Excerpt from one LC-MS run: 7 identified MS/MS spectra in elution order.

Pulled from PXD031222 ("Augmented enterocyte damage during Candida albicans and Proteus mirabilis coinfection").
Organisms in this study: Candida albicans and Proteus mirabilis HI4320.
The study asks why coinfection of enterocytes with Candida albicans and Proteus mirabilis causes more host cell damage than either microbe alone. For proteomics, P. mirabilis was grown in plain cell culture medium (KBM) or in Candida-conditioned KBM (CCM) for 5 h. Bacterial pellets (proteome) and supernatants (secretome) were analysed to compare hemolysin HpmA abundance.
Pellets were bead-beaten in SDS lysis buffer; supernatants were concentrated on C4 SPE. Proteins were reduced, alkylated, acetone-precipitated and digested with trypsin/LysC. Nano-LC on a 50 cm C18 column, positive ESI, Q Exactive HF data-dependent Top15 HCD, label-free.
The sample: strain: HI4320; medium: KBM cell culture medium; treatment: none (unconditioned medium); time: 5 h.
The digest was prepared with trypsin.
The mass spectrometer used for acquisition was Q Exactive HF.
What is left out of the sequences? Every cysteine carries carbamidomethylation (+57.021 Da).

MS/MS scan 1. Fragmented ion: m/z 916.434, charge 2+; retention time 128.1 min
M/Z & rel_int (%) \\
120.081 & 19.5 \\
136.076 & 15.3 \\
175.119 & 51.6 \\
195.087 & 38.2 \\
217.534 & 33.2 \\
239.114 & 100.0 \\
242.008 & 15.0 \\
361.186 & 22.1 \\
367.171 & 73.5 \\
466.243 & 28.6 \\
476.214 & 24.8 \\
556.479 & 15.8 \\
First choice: THQVWSIEIFDDADR
Estimated confidence: high
Modifications: none | Theoretical neutral mass: 1830.8537 Da | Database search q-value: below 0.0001 | Protein's organism: Proteus mirabilis
Labelled peaks: immonium F = 120.08, y1 = 175.12, b2 = 239.11, y3 = 361.19, b3 = 367.17, b4 = 466.24, y4 = 476.21

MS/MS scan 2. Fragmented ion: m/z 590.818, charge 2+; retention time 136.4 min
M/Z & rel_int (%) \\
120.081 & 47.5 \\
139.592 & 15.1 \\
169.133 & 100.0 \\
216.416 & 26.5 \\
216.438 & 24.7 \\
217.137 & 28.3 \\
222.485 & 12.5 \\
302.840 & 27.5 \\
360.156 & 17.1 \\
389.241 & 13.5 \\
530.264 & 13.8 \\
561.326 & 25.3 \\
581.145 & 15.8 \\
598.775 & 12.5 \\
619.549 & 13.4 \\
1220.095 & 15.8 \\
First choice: LMDFITAIEK
Estimated confidence: high
Modifications: none | Theoretical neutral mass: 1179.6209 Da | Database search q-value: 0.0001
Labelled peaks: immonium F = 120.08, a2 = 217.14, b3 = 360.16, y3 = 389.24, y5 = 561.33

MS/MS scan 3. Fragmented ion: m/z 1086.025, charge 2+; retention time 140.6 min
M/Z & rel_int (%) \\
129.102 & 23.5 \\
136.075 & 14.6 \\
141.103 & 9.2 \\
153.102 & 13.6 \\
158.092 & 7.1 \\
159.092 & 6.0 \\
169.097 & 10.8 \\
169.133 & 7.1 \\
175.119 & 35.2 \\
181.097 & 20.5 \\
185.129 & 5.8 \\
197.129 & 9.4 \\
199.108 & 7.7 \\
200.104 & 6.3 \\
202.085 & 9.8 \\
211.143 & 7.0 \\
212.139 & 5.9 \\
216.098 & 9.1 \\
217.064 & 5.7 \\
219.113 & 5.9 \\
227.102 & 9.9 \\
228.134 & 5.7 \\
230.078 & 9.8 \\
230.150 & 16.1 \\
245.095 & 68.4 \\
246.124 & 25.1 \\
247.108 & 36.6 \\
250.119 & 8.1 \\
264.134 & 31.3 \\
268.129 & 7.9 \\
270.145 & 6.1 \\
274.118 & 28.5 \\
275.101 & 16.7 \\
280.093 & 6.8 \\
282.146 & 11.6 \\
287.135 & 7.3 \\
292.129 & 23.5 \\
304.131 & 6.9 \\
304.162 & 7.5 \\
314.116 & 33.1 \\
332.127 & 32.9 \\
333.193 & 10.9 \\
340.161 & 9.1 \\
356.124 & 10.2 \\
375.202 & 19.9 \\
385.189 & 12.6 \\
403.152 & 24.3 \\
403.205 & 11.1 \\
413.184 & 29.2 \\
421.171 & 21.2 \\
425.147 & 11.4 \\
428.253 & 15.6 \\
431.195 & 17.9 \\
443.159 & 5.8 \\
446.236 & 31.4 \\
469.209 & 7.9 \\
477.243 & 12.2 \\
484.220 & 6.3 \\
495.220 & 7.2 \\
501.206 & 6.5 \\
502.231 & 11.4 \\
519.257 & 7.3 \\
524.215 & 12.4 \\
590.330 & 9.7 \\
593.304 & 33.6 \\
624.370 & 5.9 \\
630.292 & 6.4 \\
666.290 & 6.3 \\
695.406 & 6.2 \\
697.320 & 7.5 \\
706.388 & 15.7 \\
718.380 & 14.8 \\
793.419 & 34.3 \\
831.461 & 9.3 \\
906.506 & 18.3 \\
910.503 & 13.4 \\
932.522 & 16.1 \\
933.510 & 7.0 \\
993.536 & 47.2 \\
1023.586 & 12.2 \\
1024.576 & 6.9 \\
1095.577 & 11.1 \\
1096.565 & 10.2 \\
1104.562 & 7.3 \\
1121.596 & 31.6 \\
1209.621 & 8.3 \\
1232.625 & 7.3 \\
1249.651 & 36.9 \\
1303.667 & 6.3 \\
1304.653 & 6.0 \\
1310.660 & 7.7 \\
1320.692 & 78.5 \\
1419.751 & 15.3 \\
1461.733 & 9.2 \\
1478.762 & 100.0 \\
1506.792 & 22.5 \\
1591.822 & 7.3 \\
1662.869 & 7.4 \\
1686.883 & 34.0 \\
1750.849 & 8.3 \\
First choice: QYEPM[+15.9949]SVAQQSLSLFAAER
Estimated confidence: very high
Modifications: oxidation on M5 | Theoretical neutral mass: 2170.0365 Da | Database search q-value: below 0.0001 | Protein's organism: Proteus mirabilis
Labelled peaks: immonium Y = 136.08, y1-NH3 = 158.09, y1 = 175.12, a2 = 264.13, b2-H2O = 274.12, b2-NH3 = 275.10, y2-NH3 = 287.14, b2 = 292.13, y2 = 304.16, int. PM[+15.9949]S-H2O = 314.12, int. PM[+15.9949]S = 332.13, y3 = 375.20, b3 = 421.17, int. PM[+15.9949]SV = 431.20, y4 = 446.24, int. PM[+15.9949]SVA = 502.23, y5 = 593.30, int. PM[+15.9949]SVAQ = 630.29, y6 = 706.39, y7 = 793.42, y8 = 906.51, y9 = 993.54, y10-NH3 = 1104.56, y10 = 1121.60, y11-NH3 = 1232.63, y11 = 1249.65, y12-NH3 = 1303.67, y12 = 1320.69, y13 = 1419.75, y14 = 1506.79, y16-CH4SO = 1686.88

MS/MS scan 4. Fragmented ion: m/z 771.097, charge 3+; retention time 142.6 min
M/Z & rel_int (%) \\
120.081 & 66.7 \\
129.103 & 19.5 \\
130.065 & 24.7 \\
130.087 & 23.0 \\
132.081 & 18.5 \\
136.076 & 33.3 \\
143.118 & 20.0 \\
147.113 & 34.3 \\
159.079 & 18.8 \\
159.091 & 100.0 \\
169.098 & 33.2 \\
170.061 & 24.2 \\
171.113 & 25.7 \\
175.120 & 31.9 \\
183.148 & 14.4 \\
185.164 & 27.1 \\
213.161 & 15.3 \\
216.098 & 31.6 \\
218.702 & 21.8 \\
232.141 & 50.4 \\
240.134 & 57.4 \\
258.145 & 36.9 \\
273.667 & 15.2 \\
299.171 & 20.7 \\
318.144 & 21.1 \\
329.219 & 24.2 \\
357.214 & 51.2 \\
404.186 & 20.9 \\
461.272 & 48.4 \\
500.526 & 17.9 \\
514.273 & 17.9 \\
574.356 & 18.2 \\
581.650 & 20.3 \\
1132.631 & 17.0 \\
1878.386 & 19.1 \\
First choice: VSAVVLSQGQLVWQQNISQVK
Estimated confidence: high
Modifications: none | Theoretical neutral mass: 2310.2696 Da | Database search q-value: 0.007 | Protein's organism: Proteus mirabilis
Labelled peaks: y1-H2O = 129.10, y1-NH3 = 130.09, y1 = 147.11, immonium W = 159.09, b2-H2O = 169.10, b3-H2O = 240.13, b3 = 258.15, int. GQL = 299.17, a4 = 329.22, b4 = 357.21, y4 = 461.27, y5 = 574.36

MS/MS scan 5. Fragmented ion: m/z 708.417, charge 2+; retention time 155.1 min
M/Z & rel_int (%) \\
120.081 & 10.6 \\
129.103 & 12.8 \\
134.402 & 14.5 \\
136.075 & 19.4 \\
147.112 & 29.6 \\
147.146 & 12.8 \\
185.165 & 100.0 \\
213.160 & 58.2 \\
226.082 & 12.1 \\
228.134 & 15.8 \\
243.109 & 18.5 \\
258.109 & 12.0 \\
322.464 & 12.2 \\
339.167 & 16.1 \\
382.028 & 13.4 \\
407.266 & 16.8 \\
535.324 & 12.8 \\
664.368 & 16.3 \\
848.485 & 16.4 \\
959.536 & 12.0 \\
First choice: LVLNQAIEQFLK
Estimated confidence: very high
Modifications: none | Theoretical neutral mass: 1414.8184 Da | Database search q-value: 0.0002 | Protein's organism: Proteus mirabilis
Labelled peaks: immonium F = 120.08, y1-H2O = 129.10, y1 = 147.11, a2 = 185.17, b2 = 213.16, int. LN = 228.13, int. NQ = 243.11, int. EQ = 258.11, y3 = 407.27, y4 = 535.32, y5 = 664.37, y7 = 848.49

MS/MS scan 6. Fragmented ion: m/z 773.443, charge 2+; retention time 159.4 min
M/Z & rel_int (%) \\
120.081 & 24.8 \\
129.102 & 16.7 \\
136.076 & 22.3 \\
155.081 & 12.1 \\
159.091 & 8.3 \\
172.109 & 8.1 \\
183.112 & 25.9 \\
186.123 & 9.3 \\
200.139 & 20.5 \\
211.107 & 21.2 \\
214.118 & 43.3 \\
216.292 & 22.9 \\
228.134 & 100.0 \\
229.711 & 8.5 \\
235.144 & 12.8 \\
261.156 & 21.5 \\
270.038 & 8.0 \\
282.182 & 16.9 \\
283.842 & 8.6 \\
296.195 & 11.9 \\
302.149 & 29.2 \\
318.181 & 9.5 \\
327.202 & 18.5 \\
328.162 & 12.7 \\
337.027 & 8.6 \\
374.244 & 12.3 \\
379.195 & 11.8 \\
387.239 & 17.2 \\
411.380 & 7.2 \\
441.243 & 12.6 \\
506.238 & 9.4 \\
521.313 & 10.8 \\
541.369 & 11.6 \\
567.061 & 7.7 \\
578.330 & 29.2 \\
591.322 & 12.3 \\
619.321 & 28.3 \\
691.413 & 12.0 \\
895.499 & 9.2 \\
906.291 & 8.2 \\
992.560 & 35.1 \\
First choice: LNVNLPGFIGFINK
Estimated confidence: very high
Modifications: none | Theoretical neutral mass: 1544.8715 Da | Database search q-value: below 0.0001 | Protein's organism: Proteus mirabilis
Labelled peaks: immonium F = 120.08, y1-H2O = 129.10, int. PG = 155.08, int. NV-CO = 186.12, a2 = 200.14, b2-NH3 = 211.11, int. NV = 214.12, b2 = 228.13, y2 = 261.16, int. PGF = 302.15, int. GFI = 318.18, b3 = 327.20, int. NVN = 328.16, y3 = 374.24, b4 = 441.24, y4 = 521.31, y5 = 578.33, int. PGFIGF = 619.32, y6 = 691.41, y8 = 895.50, y9 = 992.56

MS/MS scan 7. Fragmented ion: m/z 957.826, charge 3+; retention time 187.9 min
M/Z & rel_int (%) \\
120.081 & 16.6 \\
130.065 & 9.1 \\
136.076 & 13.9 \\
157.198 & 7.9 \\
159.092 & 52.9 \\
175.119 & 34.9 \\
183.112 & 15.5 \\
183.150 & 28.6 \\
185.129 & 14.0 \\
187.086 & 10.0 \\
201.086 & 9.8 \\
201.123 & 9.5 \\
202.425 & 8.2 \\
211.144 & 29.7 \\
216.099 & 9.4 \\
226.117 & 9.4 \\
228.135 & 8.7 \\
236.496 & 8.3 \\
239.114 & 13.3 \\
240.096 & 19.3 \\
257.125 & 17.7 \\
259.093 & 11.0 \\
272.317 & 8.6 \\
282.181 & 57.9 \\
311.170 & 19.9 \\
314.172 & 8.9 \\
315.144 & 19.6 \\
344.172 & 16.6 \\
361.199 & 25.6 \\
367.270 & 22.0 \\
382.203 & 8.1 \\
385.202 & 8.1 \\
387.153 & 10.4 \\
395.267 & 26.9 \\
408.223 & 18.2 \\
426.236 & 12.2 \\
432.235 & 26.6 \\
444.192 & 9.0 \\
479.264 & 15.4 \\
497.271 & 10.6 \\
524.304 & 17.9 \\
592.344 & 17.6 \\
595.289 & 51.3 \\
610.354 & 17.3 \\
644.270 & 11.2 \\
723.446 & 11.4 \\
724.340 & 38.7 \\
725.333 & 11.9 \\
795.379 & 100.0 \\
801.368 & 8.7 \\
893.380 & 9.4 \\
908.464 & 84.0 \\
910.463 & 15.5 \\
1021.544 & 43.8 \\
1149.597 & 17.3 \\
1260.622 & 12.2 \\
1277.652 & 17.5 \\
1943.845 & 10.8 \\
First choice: LSQPLAIEAWQEEVQQLIAEYAWR
Estimated confidence: very high
Modifications: none | Theoretical neutral mass: 2870.4603 Da | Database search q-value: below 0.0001 | Protein's organism: Proteus mirabilis
Labelled peaks: immonium Y = 136.08, immonium W = 159.09, y1 = 175.12, b2-H2O = 183.11, int. PL-CO = 183.15, int. LA = 185.13, int. EA = 201.09, b2 = 201.12, int. PL = 211.14, int. SQ = 216.10, int. QP = 226.12, int. VQ = 228.14, int. QQ = 257.13, int. EE = 259.09, int. PLA = 282.18, b3-H2O = 311.17, int. AIE = 314.17, int. WQ = 315.14, y2-NH3 = 344.17, y2 = 361.20, int. QEE = 387.15, int. PLAI = 395.27, b4-H2O = 408.22, b4 = 426.24, y3 = 432.24, int. PLAIE = 524.30, b6-H2O = 592.34, y4 = 595.29, b6 = 610.35, b7 = 723.45, y5 = 724.34, y6 = 795.38, y7 = 908.46, y8 = 1021.54, y9 = 1149.60, y10-NH3 = 1260.62, y10 = 1277.65